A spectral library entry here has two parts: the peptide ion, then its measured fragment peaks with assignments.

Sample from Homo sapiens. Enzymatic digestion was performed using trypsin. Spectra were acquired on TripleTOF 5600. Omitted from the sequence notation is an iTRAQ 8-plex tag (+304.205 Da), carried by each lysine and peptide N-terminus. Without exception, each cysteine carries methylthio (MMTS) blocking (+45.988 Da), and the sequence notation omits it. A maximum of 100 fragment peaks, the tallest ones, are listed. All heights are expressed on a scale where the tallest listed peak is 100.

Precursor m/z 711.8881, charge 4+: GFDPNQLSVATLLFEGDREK
145.108 ... 20
159.108 ... 14
187.115 ... 17
201.183 ... 29
212.114 ... 14
229.131 ... 17
305.209 ... 17 (whole tag)
323.137 ... 14
340.162 ... 11 (int. PNQ)
341.189 ... 9
362.227 ... 17 (b1+)
388.292 ... 9
418.205 ... 11
418.253 ... 9
451.315 ... 29 (y1+)
482.247 ... 17
509.295 ... 20 (b2+)
538.822 ... 9
588.389 ... 6
623.318 ... 6
623.355 ... 9
624.329 ... 100 (b3+)
649.359 ... 14 (y8++)
791.942 ... 11 (y11++)
835.410 ... 9 (b5+)
836.445 ... 9
884.987 ... 14 (y13++)
885.044 ... 6
885.518 ... 17
891.564 ... 6
908.502 ... 6 (y5+)
945.464 ... 9 (b6-H2O+)
946.501 ... 7
963.484 ... 17 (b6+)
1074.552 ... 6
1118.563 ... 6
1184.572 ... 6
1184.607 ... 9 (y7+)
1184.647 ... 9
1207.644 ... 6
1218.796 ... 6
1278.598 ... 6
1280.655 ... 3 (y8-NH3+)
1280.738 ... 6
1297.697 ... 9 (y8+)
1337.629 ... 3
1465.727 ... 9
1465.804 ... 3
1565.887 ... 9
1587.765 ... 3
Conf.: almost certain

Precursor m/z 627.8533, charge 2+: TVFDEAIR
136.076 ... 21
139.085 ... 4
141.097 ... 9
143.101 ... 9
145.103 ... 11
147.111 ... 6
158.094 ... 8 (y1-NH3+)
159.100 ... 4
161.113 ... 4
173.132 ... 6
175.120 ... 38 (y1+)
201.184 ... 22
202.088 ... 4
203.185 ... 10
205.191 ... 8
219.194 ... 12
221.197 ... 8
245.080 ... 6
255.145 ... 8
258.144 ... 4
259.150 ... 5
263.102 ... 7
271.179 ... 7 (y2-NH3+)
272.176 ... 12
288.207 ... 4 (y2+)
305.208 ... 10
316.117 ... 4
359.240 ... 9 (y3+)
360.243 ... 11
371.240 ... 6
388.246 ... 15
389.260 ... 4
393.151 ... 4
405.268 ... 3
406.260 ... 11 (b1+)
407.270 ... 2
418.282 ... 3
420.242 ... 7
433.269 ... 6
434.256 ... 5
451.317 ... 12
463.190 ... 7
487.336 ... 4
488.288 ... 26 (y4+)
490.284 ... 2
505.326 ... 10 (b2+)
529.216 ... 3
534.291 ... 7
591.307 ... 4
604.317 ... 4
606.351 ... 3
619.352 ... 12 (precursor-NH3++)
619.864 ... 6
621.364 ... 8
652.409 ... 3 (b3+)
653.389 ... 4
750.400 ... 11
751.361 ... 6
751.416 ... 5
752.390 ... 3
763.382 ... 3
767.415 ... 21 (b4+)
768.434 ... 6
770.343 ... 9
846.397 ... 4
849.478 ... 5
850.445 ... 13
857.356 ... 9
864.387 ... 4
897.472 ... 12
907.466 ... 6
933.468 ... 4
950.481 ... 10
950.539 ... 5
951.505 ... 53
967.510 ... 3 (b6+)
968.497 ... 7
1037.531 ... 3
1093.586 ... 3
1107.612 ... 3
1108.576 ... 7
1110.602 ... 4
1113.619 ... 6
1114.594 ... 3
1179.490 ... 1
1255.703 ... 100
Conf.: almost certain

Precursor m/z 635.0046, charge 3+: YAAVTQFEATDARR
101.075 ... 5
110.072 ... 7
112.089 ... 6
129.105 ... 7
136.078 ... 18 (Imm-Y)
140.090 ... 6
141.096 ... 10
143.104 ... 21
145.107 ... 17
147.108 ... 12
157.099 ... 6
158.087 ... 10
159.102 ... 16
160.095 ... 5
161.111 ... 10
162.095 ... 4
163.116 ... 10
165.115 ... 4
169.096 ... 4
175.121 ... 47 (y1+)
183.111 ... 4
197.128 ... 5
201.123 ... 5
201.182 ... 42
203.184 ... 12
205.193 ... 7
207.114 ... 7
211.123 ... 5
219.194 ... 19
221.195 ... 6
223.203 ... 5
228.134 ... 5
230.118 ... 11
231.108 ... 7
235.108 ... 14
246.157 ... 10
249.131 ... 3
254.163 ... 8
255.150 ... 4
256.134 ... 5
270.115 ... 4
272.175 ... 54
277.129 ... 5
293.136 ... 3
304.236 ... 5
305.213 ... 15 (whole tag)
306.143 ... 9
321.123 ... 4
323.223 ... 6
325.193 ... 4
342.224 ... 5
343.206 ... 6
350.185 ... 7
351.201 ... 4
376.242 ... 3
384.249 ... 3 (y3-H2O+)
385.230 ... 8 (y3-NH3+)
387.188 ... 3
388.153 ... 4
388.269 ... 4
397.215 ... 6
402.254 ... 13
402.258 ... 18 (y3+)
405.733 ... 4
420.214 ... 4
434.251 ... 10
440.283 ... 13 (a1+)
441.269 ... 3
451.314 ... 18
468.270 ... 25 (b1+)
469.284 ... 5
511.315 ... 4 (a2+)
515.253 ... 4
533.257 ... 6
538.299 ... 4
539.318 ... 25 (b2+)
548.364 ... 4
582.328 ... 5
610.345 ... 45 (b3+)
611.361 ... 5
644.305 ... 4
672.337 ... 6 (y6-NH3+)
679.409 ... 4
681.354 ... 6
689.370 ... 8 (y6+)
689.380 ... 4
699.357 ... 4
709.422 ... 10 (b4+)
783.374 ... 3
800.407 ... 7 (y7-H2O+)
812.407 ... 4
865.529 ... 6
965.463 ... 5 (y8+)
1177.539 ... 4 (y10-NH3+)
1280.750 ... 3
1293.688 ... 5
1435.759 ... 6
1598.799 ... 16
1886.034 ... 8
1903.009 ... 100 (precursor+)
Conf.: almost certain

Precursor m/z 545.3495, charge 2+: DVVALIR
110.074 ... 6
136.076 ... 7
139.091 ... 7
141.096 ... 11
143.108 ... 17
145.106 ... 10
147.109 ... 10
157.094 ... 6
158.098 ... 6
159.095 ... 10
161.115 ... 9
162.093 ... 6
175.121 ... 30 (y1+)
187.108 ... 7
187.146 ... 5
201.182 ... 28
203.183 ... 17
205.192 ... 16
207.115 ... 6
213.088 ... 6
215.104 ... 5
219.192 ... 21
221.137 ... 5
221.197 ... 11
223.201 ... 5
270.178 ... 5
301.121 ... 5
305.212 ... 14 (whole tag)
314.172 ... 6
345.217 ... 7
374.223 ... 6
409.714 ... 6
418.287 ... 7
420.240 ... 36 (b1+)
433.262 ... 6
440.272 ... 5
451.316 ... 48
472.324 ... 5 (y4+)
491.301 ... 6
506.279 ... 5
507.270 ... 58
519.311 ... 18 (b2+)
538.345 ... 45
564.397 ... 5
571.391 ... 8 (y5+)
590.388 ... 5 (a3+)
606.334 ... 13
618.375 ... 15 (b3+)
670.461 ... 27 (y6+)
685.423 ... 30
689.404 ... 21 (b4+)
689.451 ... 5
707.379 ... 5
735.373 ... 17
785.486 ... 42
792.392 ... 5
802.501 ... 11 (b5+)
818.416 ... 39
836.427 ... 23
836.430 ... 5
869.468 ... 6
869.530 ... 4
871.518 ... 5
903.492 ... 5
931.493 ... 6
941.570 ... 5
943.570 ... 12
944.592 ... 5
947.586 ... 9
949.501 ... 4
949.572 ... 5
974.465 ... 2
1089.693 ... 100 (precursor+)
Conf.: almost certain